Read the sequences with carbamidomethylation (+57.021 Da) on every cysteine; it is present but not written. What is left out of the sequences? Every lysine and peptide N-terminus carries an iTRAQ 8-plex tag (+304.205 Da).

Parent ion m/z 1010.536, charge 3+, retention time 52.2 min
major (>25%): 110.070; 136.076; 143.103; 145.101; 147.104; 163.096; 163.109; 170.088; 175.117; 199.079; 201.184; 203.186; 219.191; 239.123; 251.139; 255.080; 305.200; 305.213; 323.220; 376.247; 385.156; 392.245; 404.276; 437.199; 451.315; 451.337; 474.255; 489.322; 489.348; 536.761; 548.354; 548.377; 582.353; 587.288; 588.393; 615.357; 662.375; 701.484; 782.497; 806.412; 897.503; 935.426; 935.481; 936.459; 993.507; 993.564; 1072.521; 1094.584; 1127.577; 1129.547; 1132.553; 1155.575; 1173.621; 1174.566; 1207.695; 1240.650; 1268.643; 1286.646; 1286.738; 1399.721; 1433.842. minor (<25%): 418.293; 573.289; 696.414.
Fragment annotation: 451.315: y1 +K | 582.353: y2 +M | 897.503: y5 +DSI | 1173.621: y7 +YL | 1286.738: y8 +L | 404.276: b1 +V | 662.375: b3 +EE | 806.412: b5 +SG | 935.481: b6 +E | 1072.521: b7 +H | 536.761: b7++ | 587.288: b8++ +T | 1286.646: b9 +I | 1399.721: b10 +L | 993.564: y6-NH3 | 1240.650: y20-NH3++ | 1155.575: b8-H2O | 1268.643: b9-H2O | 110.070: imm H | 136.076: imm Y | 305.213: cleaved tag
Best hit: VEESGEHTILGTGELYLDSIMK
Probability correct: 99%
Modified residues: only the fixed ones | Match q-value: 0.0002 | Measured neutral mass: 3028.586 Da | Order not fixed by the main ion series: S4-G5, G11-E14, Y16-L17, D18-I20

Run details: The sample under study is from Arachis hypogaea. iTRAQ-labelled peptides pooled, fractionated by high-pH (pH 9.8) reversed-phase HPLC on a Prominence system, fractions analysed on a TripleTOF 5600. Recorded for this sample: run type: fraction series; material: shell; extract: high-pH reversed-phase peptide fraction; itraq channels: mixed treatment conditions. Protein digestion was performed with trypsin. Acquisition was done on TripleTOF 5600.